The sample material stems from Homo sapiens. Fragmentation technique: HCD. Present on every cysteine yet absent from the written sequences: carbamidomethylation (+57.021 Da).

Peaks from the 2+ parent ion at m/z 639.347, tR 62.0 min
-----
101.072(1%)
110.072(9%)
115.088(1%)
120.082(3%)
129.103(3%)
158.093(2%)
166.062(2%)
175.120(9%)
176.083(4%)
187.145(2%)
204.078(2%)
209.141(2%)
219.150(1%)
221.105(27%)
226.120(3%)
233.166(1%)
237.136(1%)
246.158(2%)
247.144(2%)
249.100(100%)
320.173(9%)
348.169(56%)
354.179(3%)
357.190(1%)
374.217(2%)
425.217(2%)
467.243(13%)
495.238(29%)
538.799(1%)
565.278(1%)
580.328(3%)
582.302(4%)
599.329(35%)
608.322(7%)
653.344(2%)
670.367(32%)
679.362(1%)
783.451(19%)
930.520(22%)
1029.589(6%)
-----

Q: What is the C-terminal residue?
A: It is arginine (R).

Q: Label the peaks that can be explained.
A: y1 at 175.12, y2 at 246.16, y3 at 374.22, y5 at 599.33, y6 at 670.37, y7 at 783.45, y8 at 930.52, y9 at 1029.59, b2 at 249.10, b3 at 348.17, b4 at 495.24, b5 at 608.32, b6 at 679.36, y1-NH3 at 158.09, y3-NH3 at 357.19, y5-NH3 at 582.30, y6-NH3 at 653.34, a2 at 221.11, a3 at 320.17, a4 at 467.24, a5 at 580.33, int HV-CO at 209.14, int VF-CO at 219.15, int PQ at 226.12, int HV at 237.14, int VF at 247.14, int PQQ at 354.18, int APQQ at 425.22, Q immonium at 101.07, H immonium at 110.07, F immonium at 120.08

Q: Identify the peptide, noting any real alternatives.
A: (pyro)-QHVFLAPQQAR 0.99